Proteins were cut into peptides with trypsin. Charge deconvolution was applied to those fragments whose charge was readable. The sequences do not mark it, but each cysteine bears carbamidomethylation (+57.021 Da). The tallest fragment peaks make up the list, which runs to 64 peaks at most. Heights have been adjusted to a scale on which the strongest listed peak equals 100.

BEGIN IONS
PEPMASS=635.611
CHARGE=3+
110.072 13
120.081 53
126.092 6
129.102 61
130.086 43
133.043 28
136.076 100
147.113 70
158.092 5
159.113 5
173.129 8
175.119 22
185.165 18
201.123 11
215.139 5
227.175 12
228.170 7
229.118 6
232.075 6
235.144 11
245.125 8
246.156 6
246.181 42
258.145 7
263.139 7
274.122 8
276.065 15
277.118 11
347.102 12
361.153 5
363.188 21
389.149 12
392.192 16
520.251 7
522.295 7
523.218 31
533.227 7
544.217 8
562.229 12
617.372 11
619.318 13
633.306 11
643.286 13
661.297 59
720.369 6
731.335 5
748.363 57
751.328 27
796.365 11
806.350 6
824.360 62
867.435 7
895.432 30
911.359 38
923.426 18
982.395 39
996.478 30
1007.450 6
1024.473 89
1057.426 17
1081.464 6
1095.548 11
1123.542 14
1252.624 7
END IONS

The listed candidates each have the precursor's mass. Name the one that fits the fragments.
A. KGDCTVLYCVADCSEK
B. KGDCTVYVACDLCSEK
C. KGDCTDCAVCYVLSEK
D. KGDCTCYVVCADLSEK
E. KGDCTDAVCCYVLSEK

Answer B: KGDCTVYVACDLCSEK.

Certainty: 99%
Matched peaks:
y(1)-H2O 129.10
y(1)-NH3 130.09
C(cam) immonium 133.04
Y immonium 136.08
y(1) 147.11
internal TV-CO 173.13
internal TV 201.12
internal DL 229.12
internal AC 232.08
internal VY-CO 235.14
y(2)-H2O 258.15
internal VY 263.14
internal LC 274.12
internal DC 276.07
internal ACD 347.10
internal CTV 361.15
y(3) 363.19
internal CDL 389.15
y(4) 523.22
b(5)-H2O 544.22
b(5) 562.23
a(6) 633.31
b(6)-H2O 643.29
b(6) 661.30
y(6) 751.33
a(7) 796.37
b(7)-H2O 806.35
b(7) 824.36
a(8) 895.43
y(7) 911.36
b(8) 923.43
y(8) 982.40
y(9) 1081.46